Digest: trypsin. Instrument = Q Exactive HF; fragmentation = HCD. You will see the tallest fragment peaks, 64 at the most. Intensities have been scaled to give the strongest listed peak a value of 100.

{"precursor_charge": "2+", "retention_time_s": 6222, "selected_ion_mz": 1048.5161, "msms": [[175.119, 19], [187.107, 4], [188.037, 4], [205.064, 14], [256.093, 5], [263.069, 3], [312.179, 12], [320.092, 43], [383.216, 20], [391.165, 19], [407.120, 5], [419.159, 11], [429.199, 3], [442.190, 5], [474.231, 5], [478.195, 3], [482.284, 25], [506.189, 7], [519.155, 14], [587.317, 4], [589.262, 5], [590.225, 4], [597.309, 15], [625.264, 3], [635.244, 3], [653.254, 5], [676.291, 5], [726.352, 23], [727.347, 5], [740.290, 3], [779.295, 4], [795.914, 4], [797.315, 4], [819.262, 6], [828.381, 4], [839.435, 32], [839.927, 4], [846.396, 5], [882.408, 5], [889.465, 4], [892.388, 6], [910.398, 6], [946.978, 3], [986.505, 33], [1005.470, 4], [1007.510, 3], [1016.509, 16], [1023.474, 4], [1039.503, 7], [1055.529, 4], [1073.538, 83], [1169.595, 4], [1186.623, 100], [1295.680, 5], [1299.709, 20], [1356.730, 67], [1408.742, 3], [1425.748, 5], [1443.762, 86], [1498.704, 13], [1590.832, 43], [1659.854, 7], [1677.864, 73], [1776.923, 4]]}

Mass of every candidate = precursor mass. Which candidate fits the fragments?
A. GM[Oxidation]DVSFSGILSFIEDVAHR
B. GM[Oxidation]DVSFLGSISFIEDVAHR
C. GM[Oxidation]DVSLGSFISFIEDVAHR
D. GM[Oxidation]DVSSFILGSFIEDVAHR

A: GM[Oxidation]DVSFSGILSFIEDVAHR. How many b and y ions does each candidate match? 26 for A, 22 for B, 21 for C and 20 for D.

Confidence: 99%
Fragment matches: 175.12 y1+, 187.11 int VS, 205.06 b2+, 256.09 b3-CH4SO+, 263.07 int M[Oxidation]D, 312.18 y2+, 320.09 b3+, 383.22 y3+, 391.17 a4+, 419.16 b4+, 478.20 a5+, 482.28 y4+, 506.19 b5+, 589.26 b6-CH4SO+, 597.31 y5+, 625.26 a6+, 635.24 b6-H2O+, 653.25 b6+, 676.29 b7-CH4SO+, 726.35 y6+, 740.29 b7+, 779.30 b8-H2O+, 795.91 y14++, 797.32 b8+, 839.44 y7+, 846.40 b9-CH4SO+, 882.41 a9+, 892.39 b9-H2O+, 910.40 b9+, 986.51 y8+, 1005.47 b10-H2O+, 1016.51 precursor-CH4SO++, 1023.47 b10+, 1039.50 precursor-H2O++, 1055.53 y9-H2O+, 1073.54 y9+, 1169.60 y10-NH3+, 1186.62 y10+, 1299.71 y11+, 1356.73 y12+, 1425.75 y13-H2O+, 1443.76 y13+, 1590.83 y14+, 1659.85 y15-H2O+, 1677.86 y15+, 1776.92 y16+